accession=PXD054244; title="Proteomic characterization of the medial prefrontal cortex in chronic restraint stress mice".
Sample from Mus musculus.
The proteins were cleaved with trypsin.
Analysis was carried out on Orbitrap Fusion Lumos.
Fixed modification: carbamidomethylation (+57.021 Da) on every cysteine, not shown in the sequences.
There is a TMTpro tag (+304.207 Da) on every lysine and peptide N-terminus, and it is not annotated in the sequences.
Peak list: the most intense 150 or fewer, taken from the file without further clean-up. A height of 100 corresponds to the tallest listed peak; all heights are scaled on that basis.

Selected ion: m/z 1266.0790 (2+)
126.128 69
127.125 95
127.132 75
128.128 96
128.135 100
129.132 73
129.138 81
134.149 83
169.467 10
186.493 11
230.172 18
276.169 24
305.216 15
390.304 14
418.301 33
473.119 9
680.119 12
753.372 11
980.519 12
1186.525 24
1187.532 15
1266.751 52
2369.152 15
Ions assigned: tag reporter = 126.128, tag reporter = 127.125, tag reporter = 127.132, tag reporter = 128.128, tag reporter = 128.135, tag reporter = 129.132, tag reporter = 129.138, tag reporter = 134.149, y2 = 276.169, whole tag = 305.216, a1 = 390.304, b1 = 418.301, b6 = 980.519, y10 = 1186.525, y10 13C = 1187.532
Peptide: LMSQESYSDMSSQSFNETR - possible
Observed mass: 2530.143 Da